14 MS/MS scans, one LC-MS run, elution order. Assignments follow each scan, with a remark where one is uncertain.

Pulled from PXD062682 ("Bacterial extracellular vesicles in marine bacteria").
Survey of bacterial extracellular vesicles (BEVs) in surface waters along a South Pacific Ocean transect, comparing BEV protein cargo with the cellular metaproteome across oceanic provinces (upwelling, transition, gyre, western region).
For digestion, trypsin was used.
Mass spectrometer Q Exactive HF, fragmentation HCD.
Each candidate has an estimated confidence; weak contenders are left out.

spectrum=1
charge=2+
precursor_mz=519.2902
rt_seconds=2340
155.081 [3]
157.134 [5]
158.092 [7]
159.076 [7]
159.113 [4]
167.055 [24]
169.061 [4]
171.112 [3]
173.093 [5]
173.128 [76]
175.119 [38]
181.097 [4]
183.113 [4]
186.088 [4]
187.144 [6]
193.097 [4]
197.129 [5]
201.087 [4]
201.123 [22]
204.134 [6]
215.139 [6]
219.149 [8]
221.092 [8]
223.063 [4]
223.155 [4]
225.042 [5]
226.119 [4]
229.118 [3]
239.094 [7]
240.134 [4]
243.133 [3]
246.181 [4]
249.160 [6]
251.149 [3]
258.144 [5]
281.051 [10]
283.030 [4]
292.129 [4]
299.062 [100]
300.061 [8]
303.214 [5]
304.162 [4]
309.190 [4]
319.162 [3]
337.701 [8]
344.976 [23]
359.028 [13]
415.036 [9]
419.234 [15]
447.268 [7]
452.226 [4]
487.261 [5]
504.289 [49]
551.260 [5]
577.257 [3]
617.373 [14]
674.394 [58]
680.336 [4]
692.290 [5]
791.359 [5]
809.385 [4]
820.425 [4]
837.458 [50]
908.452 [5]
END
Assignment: SLYGLGGSKR, 0.95
PTMs: none | Precursor mass error: -0.7 ppm | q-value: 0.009
Assignments: 158.092 [y1-NH3]; 171.112 [internal GL]; 173.128 [a2]; 175.119 [y1]; 183.113 [b2-H2O]; 193.097 [internal YG-CO]; 201.123 [b2]; 221.092 [internal YG]; 303.214 [y2]; 309.190 [y6²⁺]; 337.701 [y7²⁺]; 419.234 [y8²⁺]; 447.268 [y4]; 487.261 [y5-NH3]; 504.289 [y5]; 617.373 [y6]; 674.394 [y7]; 820.425 [y8-NH3]; 837.458 [y8]

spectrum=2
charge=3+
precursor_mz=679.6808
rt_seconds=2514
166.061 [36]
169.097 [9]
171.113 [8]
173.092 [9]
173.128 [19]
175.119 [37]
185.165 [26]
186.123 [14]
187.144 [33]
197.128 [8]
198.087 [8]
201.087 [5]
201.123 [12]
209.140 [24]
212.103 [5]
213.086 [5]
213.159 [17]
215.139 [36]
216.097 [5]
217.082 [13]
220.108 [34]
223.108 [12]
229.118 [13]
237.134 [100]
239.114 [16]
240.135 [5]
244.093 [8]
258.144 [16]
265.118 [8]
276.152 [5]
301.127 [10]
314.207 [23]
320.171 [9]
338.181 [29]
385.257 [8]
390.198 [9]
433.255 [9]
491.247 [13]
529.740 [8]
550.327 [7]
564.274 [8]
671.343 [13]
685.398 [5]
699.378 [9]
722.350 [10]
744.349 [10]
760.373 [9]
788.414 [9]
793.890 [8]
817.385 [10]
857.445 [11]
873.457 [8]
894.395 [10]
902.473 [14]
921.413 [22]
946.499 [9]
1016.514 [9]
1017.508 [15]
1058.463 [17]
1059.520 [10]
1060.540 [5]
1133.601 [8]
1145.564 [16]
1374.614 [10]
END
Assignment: no peptide assigned

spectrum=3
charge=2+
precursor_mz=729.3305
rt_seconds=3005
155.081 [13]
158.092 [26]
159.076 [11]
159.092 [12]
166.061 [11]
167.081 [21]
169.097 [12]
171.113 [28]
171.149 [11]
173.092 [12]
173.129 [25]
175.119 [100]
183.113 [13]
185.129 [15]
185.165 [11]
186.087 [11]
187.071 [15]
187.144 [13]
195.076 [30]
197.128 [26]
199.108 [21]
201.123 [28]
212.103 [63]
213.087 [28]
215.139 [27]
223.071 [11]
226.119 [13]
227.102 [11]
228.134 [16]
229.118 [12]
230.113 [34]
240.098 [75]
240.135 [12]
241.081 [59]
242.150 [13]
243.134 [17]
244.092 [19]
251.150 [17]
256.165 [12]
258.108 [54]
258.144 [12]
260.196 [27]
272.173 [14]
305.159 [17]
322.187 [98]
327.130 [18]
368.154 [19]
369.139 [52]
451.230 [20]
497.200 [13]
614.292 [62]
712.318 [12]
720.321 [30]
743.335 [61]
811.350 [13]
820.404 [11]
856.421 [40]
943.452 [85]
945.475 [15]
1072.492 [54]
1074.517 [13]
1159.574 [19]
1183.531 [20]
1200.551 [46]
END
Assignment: QEQESLEYEFR, 0.99
PTMs: none | Precursor mass error: -0.4 ppm | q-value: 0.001
Assignments: 158.092 [y1-NH3]; 173.129 [internal SL-CO]; 175.119 [y1]; 183.113 [internal SL-H2O]; 201.123 [internal SL]; 215.139 [internal LE-CO]; 230.113 [a2]; 240.098 [b2-H2O]; 241.081 [b2-NH3]; 243.134 [internal LE]; 258.108 [b2]; 305.159 [y2-NH3]; 322.187 [y2]; 368.154 [b3-H2O]; 369.139 [b3-NH3]; 451.230 [y3]; 497.200 [b4-H2O]; 614.292 [y4]; 720.321 [prec-H2O²⁺]; 743.335 [y5]; 856.421 [y6]; 943.452 [y7]; 1072.492 [y8]; 1183.531 [y9-NH3]; 1200.551 [y9]

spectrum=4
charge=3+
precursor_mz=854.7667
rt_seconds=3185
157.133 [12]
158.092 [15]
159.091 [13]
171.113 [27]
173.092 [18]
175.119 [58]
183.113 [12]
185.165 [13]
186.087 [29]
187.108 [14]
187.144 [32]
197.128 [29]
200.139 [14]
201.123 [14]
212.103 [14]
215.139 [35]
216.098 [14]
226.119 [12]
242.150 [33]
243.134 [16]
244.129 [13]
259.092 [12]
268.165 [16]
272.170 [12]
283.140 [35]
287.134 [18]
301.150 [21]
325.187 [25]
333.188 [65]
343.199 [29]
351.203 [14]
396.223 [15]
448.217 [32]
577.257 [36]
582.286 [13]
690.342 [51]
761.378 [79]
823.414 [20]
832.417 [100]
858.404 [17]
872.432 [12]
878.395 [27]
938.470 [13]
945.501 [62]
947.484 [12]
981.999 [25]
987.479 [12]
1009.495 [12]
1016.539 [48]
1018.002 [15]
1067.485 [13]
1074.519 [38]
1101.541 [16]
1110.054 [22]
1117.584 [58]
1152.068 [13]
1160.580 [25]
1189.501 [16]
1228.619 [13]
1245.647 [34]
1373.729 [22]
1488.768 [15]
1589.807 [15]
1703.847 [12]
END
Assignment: unidentified

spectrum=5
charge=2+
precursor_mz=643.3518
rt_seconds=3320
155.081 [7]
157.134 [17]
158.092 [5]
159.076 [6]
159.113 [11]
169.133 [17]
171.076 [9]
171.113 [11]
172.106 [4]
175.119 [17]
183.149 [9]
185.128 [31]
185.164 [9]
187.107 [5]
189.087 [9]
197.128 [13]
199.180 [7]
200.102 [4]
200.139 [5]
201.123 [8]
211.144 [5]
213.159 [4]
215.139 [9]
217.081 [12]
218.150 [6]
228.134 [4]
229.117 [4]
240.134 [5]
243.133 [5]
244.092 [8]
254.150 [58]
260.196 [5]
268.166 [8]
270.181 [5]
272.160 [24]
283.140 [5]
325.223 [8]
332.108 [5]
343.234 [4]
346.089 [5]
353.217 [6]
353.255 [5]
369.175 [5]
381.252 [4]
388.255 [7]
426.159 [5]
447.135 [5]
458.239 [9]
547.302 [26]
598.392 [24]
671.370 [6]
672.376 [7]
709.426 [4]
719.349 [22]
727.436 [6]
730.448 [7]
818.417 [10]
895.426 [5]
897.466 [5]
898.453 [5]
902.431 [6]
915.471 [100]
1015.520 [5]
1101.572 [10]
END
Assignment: IASVPVGDAMLGR, 0.99
PTMs: none | Precursor mass error: +2.4 ppm | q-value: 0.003
Assignments: 157.134 [a2]; 158.092 [y1-NH3]; 159.076 [internal AS]; 159.113 [internal SV-CO]; 169.133 [internal VP-CO]; 171.113 [internal LG]; 175.119 [y1]; 185.128 [b2]; 187.107 [internal SV]; 197.128 [internal VP]; 244.092 [internal GDA]; 254.150 [b3-H2O]; 272.160 [b3]; 353.217 [b4-H2O]; 369.175 [internal PVGD]; 458.239 [y9²⁺]; 547.302 [y5]; 719.349 [y7]; 818.417 [y8]; 897.466 [y9-H2O]; 898.453 [y9-NH3]; 915.471 [y9]; 1101.572 [y11]

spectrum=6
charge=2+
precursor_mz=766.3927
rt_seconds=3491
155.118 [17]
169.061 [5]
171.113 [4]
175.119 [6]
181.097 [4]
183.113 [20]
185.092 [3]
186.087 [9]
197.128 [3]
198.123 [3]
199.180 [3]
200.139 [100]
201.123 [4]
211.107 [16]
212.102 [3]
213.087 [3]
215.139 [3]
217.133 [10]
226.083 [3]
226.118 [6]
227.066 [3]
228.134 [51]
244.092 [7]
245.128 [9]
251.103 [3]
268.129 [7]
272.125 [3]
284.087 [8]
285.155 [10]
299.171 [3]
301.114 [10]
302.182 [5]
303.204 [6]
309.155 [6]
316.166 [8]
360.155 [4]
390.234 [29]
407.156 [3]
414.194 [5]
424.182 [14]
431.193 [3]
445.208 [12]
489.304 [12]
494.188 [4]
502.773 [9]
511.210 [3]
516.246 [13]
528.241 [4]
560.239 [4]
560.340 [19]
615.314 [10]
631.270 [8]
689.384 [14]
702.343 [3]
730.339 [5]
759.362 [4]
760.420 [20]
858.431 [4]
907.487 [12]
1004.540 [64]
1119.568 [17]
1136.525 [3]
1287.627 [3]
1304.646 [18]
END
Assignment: unassigned

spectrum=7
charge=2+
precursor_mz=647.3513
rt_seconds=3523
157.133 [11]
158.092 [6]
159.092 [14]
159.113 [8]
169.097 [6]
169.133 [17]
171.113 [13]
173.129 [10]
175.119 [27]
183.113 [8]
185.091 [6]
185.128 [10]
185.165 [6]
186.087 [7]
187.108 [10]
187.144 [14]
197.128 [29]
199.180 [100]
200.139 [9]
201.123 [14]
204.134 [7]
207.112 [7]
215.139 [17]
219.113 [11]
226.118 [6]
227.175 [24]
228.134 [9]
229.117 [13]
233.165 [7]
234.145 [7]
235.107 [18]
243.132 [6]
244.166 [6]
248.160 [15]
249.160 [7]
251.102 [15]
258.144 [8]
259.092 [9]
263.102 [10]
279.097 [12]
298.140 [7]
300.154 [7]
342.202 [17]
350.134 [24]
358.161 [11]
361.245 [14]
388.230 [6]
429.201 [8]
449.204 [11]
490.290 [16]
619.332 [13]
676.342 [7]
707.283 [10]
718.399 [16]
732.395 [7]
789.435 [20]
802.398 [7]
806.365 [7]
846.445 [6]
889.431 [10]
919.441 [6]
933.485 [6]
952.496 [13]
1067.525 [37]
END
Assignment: LIDYAVEELTK, 0.99
PTMs: none | Precursor mass error: +1.3 ppm | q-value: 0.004
Assignments: 199.180 [a2]; 227.175 [b2]; 248.160 [y2]; 300.154 [internal AVE]; 342.202 [b3]; 350.134 [internal DYA]; 358.161 [internal VEE]; 361.245 [y3]; 429.201 [internal AVEE]; 449.204 [internal DYAV]; 490.290 [y4]; 619.332 [y5]; 718.399 [y6]; 789.435 [y7]; 952.496 [y8]; 1067.525 [y9]

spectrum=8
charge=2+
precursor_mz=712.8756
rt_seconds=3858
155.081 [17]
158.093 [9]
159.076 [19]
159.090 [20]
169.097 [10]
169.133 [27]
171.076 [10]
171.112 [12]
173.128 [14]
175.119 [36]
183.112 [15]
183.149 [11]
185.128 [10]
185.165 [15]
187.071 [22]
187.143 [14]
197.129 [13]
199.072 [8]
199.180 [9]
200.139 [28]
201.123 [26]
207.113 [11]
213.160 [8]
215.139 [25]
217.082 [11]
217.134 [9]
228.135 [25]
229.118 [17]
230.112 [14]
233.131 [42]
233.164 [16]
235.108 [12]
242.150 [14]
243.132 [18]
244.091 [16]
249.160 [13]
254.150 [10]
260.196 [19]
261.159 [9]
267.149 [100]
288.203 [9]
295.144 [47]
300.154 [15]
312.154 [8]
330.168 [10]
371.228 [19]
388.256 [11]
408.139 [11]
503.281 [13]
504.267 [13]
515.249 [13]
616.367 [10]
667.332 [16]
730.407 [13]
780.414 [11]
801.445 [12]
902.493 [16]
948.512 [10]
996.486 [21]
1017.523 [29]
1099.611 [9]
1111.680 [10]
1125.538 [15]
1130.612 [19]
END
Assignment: FFIDTANLDQIK, 0.99
PTMs: none | Precursor mass error: +1.3 ppm | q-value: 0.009
Assignments: 260.196 [y2]; 267.149 [a2]; 295.144 [b2]; 312.154 [internal IDT-H2O]; 330.168 [internal IDT]; 371.228 [y3-NH3]; 388.256 [y3]; 503.281 [y4]; 616.367 [y5]; 730.407 [y6]; 801.445 [y7]; 902.493 [y8]; 1017.523 [y9]; 1130.612 [y10]

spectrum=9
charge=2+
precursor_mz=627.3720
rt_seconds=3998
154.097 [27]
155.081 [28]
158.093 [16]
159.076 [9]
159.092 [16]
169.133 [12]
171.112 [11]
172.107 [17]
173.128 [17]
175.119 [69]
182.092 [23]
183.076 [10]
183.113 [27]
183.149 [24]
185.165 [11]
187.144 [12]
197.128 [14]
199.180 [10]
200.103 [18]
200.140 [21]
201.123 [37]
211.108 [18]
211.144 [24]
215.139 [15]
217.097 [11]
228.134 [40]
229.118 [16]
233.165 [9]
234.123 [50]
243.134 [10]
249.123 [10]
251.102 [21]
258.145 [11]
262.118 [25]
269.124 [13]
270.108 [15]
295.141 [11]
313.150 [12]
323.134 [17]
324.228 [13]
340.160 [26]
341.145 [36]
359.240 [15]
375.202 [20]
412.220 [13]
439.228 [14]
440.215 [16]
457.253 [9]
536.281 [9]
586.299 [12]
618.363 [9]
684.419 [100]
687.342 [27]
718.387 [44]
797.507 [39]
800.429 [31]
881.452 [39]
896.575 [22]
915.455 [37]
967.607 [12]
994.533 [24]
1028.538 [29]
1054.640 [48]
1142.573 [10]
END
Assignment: QASAVIPLLWR, 0.99
PTMs: none | Precursor mass error: +0.2 ppm | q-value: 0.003
Assignments: 158.093 [y1-NH3]; 159.092 [imm W]; 172.107 [a2]; 175.119 [y1]; 182.092 [b2-H2O]; 183.076 [b2-NH3]; 200.103 [b2]; 258.145 [internal SAV]; 269.124 [b3-H2O]; 270.108 [b3-NH3]; 324.228 [internal IPL]; 340.160 [b4-H2O]; 341.145 [b4-NH3]; 439.228 [b5-H2O]; 440.215 [b5-NH3]; 457.253 [y3-NH3]; 618.363 [prec-H2O²⁺]; 684.419 [y5]; 797.507 [y6]; 896.575 [y7]; 967.607 [y8]; 1054.640 [y9]

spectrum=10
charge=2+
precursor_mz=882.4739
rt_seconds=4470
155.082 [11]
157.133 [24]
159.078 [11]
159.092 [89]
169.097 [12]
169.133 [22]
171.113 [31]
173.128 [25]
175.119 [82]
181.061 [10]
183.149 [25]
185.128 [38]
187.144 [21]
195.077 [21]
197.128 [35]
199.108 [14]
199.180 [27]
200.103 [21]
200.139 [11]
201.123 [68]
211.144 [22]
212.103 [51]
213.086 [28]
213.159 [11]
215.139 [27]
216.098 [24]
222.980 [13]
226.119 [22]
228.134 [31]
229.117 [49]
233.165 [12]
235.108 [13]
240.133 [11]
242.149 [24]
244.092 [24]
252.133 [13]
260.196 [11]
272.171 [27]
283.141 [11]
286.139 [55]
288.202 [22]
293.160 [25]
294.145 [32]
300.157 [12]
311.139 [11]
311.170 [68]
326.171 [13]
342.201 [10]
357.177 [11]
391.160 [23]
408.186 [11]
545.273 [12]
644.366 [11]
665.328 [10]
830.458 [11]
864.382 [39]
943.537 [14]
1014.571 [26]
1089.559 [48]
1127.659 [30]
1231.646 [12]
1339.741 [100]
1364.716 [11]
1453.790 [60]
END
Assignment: NPVNPDLALWLGAVER, 0.98
PTMs: none | Precursor mass error: -1.9 ppm | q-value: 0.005
Assignments: 159.092 [imm W]; 175.119 [y1]; 195.077 [b2-NH3]; 212.103 [b2]; 228.134 [internal GAV]; 242.149 [internal LGA]; 293.160 [b3-H2O]; 294.145 [b3-NH3]; 300.157 [internal DLA]; 311.170 [b3]; 326.171 [internal PDL]; 357.177 [internal GAVE]; 408.186 [b4-NH3]; 644.366 [y6]; 830.458 [y7]; 943.537 [y8]; 1014.571 [y9]; 1127.659 [y10]; 1339.741 [y12]; 1453.790 [y13]

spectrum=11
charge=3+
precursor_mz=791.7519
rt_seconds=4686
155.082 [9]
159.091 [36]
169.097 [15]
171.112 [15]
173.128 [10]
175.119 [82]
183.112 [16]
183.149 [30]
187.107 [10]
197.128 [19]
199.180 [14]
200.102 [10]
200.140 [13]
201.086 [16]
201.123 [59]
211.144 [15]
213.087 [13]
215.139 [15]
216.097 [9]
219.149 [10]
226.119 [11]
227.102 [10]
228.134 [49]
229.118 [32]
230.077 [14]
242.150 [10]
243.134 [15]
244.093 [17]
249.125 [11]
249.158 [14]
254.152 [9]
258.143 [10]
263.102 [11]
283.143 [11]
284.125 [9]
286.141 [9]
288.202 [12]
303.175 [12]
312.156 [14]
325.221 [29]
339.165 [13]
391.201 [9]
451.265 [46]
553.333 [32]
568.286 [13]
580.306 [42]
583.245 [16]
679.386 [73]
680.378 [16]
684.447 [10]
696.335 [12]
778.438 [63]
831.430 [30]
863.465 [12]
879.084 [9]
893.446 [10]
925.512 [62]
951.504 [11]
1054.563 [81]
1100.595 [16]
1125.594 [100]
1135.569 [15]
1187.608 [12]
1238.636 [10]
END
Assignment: DLKPVPEGGQNLAEFVVEYIR, 0.99
PTMs: none | Precursor mass error: -1.6 ppm | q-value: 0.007
Assignments: 175.119 [y1]; 197.128 [internal PV]; 200.140 [internal NL-CO]; 201.086 [internal AE]; 201.123 [a2]; 227.102 [internal PE]; 228.134 [internal NL]; 229.118 [b2]; 244.093 [internal EGG]; 284.125 [internal PEG]; 288.202 [y2]; 325.221 [internal KPV]; 451.265 [y3]; 553.333 [b5]; 568.286 [b11²⁺]; 580.306 [y4]; 583.245 [internal PEGGQN]; 778.438 [y6]; 925.512 [y7]; 1054.563 [y8]; 1125.594 [y9]; 1135.569 [b11]

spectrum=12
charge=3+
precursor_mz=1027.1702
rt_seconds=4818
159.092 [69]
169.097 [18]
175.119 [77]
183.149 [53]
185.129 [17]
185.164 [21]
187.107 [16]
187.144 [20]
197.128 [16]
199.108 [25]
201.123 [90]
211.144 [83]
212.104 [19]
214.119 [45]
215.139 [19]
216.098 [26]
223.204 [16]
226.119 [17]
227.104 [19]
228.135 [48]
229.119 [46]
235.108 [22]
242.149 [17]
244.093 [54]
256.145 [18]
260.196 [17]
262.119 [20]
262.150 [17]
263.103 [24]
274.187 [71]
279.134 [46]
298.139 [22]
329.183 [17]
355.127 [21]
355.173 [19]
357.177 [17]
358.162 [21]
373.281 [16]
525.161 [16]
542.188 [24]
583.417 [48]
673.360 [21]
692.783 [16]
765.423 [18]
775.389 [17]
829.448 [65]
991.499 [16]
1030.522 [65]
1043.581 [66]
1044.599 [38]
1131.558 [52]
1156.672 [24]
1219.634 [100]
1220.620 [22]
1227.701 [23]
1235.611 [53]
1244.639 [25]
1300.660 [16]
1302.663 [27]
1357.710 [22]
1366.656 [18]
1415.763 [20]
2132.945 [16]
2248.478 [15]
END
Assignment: no confident match

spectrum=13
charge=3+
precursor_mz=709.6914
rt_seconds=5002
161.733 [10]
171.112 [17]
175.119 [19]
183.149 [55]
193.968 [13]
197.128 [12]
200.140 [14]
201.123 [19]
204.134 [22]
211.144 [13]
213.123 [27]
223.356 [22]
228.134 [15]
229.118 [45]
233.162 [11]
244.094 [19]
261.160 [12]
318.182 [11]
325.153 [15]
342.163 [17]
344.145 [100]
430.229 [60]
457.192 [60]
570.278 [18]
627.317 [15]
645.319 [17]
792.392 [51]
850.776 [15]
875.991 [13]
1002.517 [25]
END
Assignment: no confident match

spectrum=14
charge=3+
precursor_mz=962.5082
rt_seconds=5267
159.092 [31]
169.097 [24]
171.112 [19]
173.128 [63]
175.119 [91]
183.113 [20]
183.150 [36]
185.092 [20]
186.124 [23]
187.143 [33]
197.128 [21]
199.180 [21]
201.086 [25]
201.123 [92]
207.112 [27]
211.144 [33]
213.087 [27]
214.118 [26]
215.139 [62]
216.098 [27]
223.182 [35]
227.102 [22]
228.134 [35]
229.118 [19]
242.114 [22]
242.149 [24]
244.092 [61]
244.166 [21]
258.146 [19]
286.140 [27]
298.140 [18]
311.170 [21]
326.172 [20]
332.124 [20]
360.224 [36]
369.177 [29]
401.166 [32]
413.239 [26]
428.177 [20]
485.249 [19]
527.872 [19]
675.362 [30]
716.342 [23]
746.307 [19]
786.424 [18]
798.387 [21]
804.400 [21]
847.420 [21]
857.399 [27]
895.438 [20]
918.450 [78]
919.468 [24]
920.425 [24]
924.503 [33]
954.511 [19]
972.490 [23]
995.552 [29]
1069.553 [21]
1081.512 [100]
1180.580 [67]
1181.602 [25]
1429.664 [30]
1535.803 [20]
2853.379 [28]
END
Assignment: unknown